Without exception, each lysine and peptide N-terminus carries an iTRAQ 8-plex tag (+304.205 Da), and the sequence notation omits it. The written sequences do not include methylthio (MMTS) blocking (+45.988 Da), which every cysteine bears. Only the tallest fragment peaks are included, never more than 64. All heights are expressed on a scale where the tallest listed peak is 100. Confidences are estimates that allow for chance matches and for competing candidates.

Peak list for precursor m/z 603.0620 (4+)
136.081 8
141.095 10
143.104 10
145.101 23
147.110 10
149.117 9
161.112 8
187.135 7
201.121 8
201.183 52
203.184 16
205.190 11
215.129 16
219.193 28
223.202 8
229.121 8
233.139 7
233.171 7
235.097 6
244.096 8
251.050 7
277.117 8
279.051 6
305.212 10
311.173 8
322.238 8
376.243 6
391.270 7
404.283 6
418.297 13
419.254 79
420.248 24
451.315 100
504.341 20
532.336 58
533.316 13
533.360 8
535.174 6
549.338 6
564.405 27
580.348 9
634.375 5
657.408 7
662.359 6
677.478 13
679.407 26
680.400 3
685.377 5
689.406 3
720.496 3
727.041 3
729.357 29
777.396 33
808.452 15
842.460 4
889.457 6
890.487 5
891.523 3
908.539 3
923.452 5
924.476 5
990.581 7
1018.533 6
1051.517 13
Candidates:
- NLFEDQNTLTSICEK: very high
Modifications: only the fixed ones; Elemental formula: C89[13C]14H169N25[15N]2O34S2; Precursor mass error: +0.5 ppm; Intensity explained: 39%; Backbone bonds with an ion: 7 of 14; Protein: Exportin-2 (CSE1L, P55060); Protein positions: 332-346; Species: Homo sapiens; Precursor neutral mass: 2408.219 Da; Residues whose order the peaks leave open: D5-Q6, N7-I12, C13-E14
Explained peaks: {"cleaved tag": 305.212, "b1": 419.254, "y1": 451.315, "a2": 504.341, "b2": 532.336, "b3": 679.407, "y3": 729.357, "b4": 808.452, "b6": 1051.517}

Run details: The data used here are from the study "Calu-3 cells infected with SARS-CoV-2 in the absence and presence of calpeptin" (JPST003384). Taxon: Homo sapiens. Recorded for this sample: strain: Calu-3; material: cells. Digest: trypsin. The data come from TripleTOF 5600.